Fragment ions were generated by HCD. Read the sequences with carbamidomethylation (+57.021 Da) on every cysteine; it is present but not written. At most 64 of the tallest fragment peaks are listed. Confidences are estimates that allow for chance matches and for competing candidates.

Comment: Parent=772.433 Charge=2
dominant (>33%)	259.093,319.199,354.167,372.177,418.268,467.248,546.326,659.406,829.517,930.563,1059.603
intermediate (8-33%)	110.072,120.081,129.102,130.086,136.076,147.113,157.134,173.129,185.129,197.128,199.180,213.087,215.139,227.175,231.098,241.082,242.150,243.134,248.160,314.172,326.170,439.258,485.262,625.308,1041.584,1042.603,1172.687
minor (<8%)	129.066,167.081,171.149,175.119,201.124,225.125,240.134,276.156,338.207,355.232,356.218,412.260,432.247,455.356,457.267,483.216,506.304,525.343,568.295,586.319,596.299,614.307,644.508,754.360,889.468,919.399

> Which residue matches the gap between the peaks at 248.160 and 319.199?
The distance between the peaks is 71.039, which fits the residue mass of alanine (A), 71.037.

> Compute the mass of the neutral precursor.
Take the m/z, subtract 1.00728, multiply what remains by 2, and you get 1542.851 Da.

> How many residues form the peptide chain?
It contains 14 residues.

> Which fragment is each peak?
y1 (147.113); y2 (248.160); y3 (319.199); y4 (418.268); y5 (546.326); y6 (659.406); y8 (829.517); y9 (930.563); y10 (1059.603); y11 (1172.687); b2 (259.093); b3 (372.177); b4 (485.262); b5 (614.307); y1-H2O (129.102); y1-NH3 (130.086); y9-NH3^2 (457.267); y10-H2O (1041.584); b2-H2O (241.082); b3-H2O (354.167); b4-H2O (467.248); b5-H2O (596.299); b7-H2O (754.360); a2 (231.098); int. LL-CO (199.180); int. EL-CO (215.139); int. EL-H2O (225.125); int. LL (227.175); int. IQ (242.150); int. EL (243.134); int. ELL-H2O (338.207); int. LIQ (355.232); int. ELL (356.218)

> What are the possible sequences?
EELLETGLIQVATK
Probability correct: 0.99
Other candidates: -

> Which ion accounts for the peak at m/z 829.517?
The signal at m/z 829.517 is annotated y8: the last 8 residues (GLIQVATK), charge 1+.

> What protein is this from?
Kinectin (KTN1, Q86UP2), residues 748 to 761.

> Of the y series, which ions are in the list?
y1, y2, y3, y4, y5, y6, y8, y9, y10 and y11.

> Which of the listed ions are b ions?
b2, b3, b4 and b5.